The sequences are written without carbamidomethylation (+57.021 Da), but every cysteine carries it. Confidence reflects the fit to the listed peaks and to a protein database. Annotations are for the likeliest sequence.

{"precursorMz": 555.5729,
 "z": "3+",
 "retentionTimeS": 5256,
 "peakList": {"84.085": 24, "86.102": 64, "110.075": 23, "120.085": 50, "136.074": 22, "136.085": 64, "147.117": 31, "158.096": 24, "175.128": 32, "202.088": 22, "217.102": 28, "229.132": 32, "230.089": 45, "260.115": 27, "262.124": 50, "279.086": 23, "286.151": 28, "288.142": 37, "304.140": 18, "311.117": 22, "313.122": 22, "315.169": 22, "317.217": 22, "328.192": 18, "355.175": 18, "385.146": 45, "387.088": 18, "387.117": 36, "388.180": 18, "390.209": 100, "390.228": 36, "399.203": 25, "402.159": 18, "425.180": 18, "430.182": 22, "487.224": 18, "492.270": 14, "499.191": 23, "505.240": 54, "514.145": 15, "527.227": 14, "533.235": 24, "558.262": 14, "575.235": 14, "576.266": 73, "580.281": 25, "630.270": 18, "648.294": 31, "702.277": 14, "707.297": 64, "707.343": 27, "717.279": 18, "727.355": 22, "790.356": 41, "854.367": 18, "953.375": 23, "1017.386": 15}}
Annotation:
390.209 y4
505.240 y5 +D
576.266 y6 +A
707.297 y7 +M
854.367 y8 +M[Oxidation]
1017.386 y9 +Y
648.294 b6
158.096 y1-NH3
229.132 y2-NH3
286.151 y3-NH3
487.224 y5-H2O
558.262 y6-H2O
790.356 y8-CH4SO
430.182 b4-H2O
630.270 b6-H2O
315.169 int. NSI
136.074 Y immonium
Suggested sequence: EGFNSIYM[Oxidation]MADSGAR
Chance of being right: 85%
Modified residues: oxidation on M8
Formula: C69H105N19O25S2
Theoretical neutral mass: 1663.6970 Da
Bond coverage: 6 of 14
Precursor neutral mass: 1663.697 Da
Stretches of unproven order: E1-I6, S12-R15

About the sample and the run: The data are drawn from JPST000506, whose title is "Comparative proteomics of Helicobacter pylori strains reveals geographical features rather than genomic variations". Sample conditions: organism: Helicobacter pylori. The protein sample was treated with trypsin for digestion.